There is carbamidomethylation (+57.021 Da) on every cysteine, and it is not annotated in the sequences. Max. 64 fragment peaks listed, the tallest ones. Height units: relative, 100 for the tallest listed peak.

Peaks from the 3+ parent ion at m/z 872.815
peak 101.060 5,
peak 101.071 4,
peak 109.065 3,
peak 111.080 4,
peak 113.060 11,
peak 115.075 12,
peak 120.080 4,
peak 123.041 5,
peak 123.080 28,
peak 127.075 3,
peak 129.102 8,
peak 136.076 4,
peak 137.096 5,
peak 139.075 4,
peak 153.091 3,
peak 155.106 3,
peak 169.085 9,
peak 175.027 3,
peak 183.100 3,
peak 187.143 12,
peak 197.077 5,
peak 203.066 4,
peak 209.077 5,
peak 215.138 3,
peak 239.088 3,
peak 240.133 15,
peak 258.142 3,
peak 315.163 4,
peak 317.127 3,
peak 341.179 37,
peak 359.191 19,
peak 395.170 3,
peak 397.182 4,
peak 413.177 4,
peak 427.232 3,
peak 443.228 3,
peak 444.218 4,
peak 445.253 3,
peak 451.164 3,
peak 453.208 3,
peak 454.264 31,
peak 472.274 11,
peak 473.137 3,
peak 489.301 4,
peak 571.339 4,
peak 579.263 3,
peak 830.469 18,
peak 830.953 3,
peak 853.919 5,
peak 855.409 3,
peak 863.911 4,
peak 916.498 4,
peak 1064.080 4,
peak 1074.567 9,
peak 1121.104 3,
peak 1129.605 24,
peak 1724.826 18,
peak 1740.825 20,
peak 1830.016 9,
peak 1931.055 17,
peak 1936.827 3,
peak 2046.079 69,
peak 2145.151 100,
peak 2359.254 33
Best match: (carb)-TLTLVDTGIGMTKADLINNLGTIAK, probability 25%; (carb)-TLTIVDTGIGMTKADLINNLGTIAK, probability 15%; none of these, probability 60%
Mass alone cannot separate the I and L versions.
Ion assignments, taking the likeliest candidate:
peak 101.060 5 (unknown),
peak 101.071 4 (unknown),
peak 109.065 3 (unknown),
peak 111.080 4 (unknown),
peak 113.060 11 (unknown),
peak 115.075 12 (unknown),
peak 120.080 4 (unknown),
peak 123.041 5 (unknown),
peak 123.080 28 (unknown),
peak 127.075 3 (unknown),
peak 129.102 8 (y1-H2O),
peak 136.076 4 (unknown),
peak 137.096 5 (unknown),
peak 139.075 4 (unknown),
peak 153.091 3 (unknown),
peak 155.106 3 (unknown),
peak 169.085 9 (unknown),
peak 175.027 3 (unknown),
peak 183.100 3 (unknown),
peak 187.143 12 (int. LT-CO),
peak 197.077 5 (unknown),
peak 203.066 4 (unknown),
peak 209.077 5 (unknown),
peak 215.138 3 (int. LT),
peak 239.088 3 (unknown),
peak 240.133 15 (b2-H2O),
peak 258.142 3 (b2),
peak 315.163 4 (int. KAD),
peak 317.127 3 (unknown),
peak 341.179 37 (b3-H2O),
peak 359.191 19 (b3),
peak 395.170 3 (unknown),
peak 397.182 4 (unknown),
peak 413.177 4 (unknown),
peak 427.232 3 (unknown),
peak 443.228 3 (unknown),
peak 444.218 4 (unknown),
peak 445.253 3 (unknown),
peak 451.164 3 (unknown),
peak 453.208 3 (unknown),
peak 454.264 31 (b4-H2O),
peak 472.274 11 (b4),
peak 473.137 3 (unknown),
peak 489.301 4 (y5),
peak 571.339 4 (b5),
peak 579.263 3 (unknown),
peak 830.469 18 (y8),
peak 830.953 3 (unknown),
peak 853.919 5 (unknown),
peak 855.409 3 (unknown),
peak 863.911 4 (unknown),
peak 916.498 4 (unknown),
peak 1064.080 4 (y21-H2O++),
peak 1074.567 9 (unknown),
peak 1121.104 3 (y22-NH3++),
peak 1129.605 24 (unknown),
peak 1724.826 18 (unknown),
peak 1740.825 20 (unknown),
peak 1830.016 9 (y18),
peak 1931.055 17 (y19),
peak 1936.827 3 (unknown),
peak 2046.079 69 (y20),
peak 2145.151 100 (y21),
peak 2359.254 33 (unknown)

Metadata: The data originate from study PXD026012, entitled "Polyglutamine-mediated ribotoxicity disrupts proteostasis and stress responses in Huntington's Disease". Species listed for the study: Homo sapiens and Mus musculus. The sample: method: HCD, Orbitrap MS/MS peak list (MaxQuant). Enzyme used for proteolysis: trypsin. Fragments with a clear isotope pattern were recalculated as singly charged ions.